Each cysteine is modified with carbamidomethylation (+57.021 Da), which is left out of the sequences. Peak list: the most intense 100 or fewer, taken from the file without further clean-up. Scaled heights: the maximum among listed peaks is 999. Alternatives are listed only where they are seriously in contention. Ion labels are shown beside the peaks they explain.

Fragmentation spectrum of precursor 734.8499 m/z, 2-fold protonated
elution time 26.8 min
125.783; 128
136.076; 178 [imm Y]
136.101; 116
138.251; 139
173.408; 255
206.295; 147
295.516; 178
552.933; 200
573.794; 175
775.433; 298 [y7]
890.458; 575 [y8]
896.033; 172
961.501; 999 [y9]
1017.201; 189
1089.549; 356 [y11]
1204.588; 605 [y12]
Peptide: YTDGAADSEVTLAR, 90%
Mods: none | Theoretical neutral mass: 1467.6842 Da | Intensity explained: 64% | Bonds covered: 5 of 13 | Residues whose order the peaks leave open: Y1-T2, G4-A5, S8-R14

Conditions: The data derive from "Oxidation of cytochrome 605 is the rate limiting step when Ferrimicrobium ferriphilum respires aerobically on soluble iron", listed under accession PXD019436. Derived from Ferrimicrobium acidiphilum DSM 19497. Sample conditions: strain: DSM 19497; material: cells. Enzyme: trypsin. Fragment spectra were generated by HCD and measured on Orbitrap Fusion.